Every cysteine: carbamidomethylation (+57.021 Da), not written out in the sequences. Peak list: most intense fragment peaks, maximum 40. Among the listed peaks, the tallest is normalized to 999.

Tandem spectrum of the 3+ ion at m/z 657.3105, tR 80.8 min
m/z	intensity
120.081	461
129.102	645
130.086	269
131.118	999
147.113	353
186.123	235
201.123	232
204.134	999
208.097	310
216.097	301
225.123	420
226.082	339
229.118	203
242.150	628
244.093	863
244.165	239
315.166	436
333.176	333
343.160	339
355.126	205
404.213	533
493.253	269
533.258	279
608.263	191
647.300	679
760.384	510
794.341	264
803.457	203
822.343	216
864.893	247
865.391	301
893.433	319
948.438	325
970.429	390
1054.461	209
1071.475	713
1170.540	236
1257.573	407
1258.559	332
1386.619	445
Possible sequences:
1. ENLQVFEFQLSPEDM(ox)K (tentative, 60%)
2. other (tentative, 40%)
Peak annotations:
- b2, 244.093
- y1-18, 129.102
- F immonium, 120.081
- y11, 1386.619
- y1, 147.113
- b2-18, 226.082
- a2, 216.097
- y1-17, 130.086

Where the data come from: Sampled organism(s): Mus musculus. Sample details: material: prostate; treatment: untreated; time: 8 weeks. The sample was digested using trypsin. The measurements used Q Exactive as the mass spectrometer and HCD for fragmentation.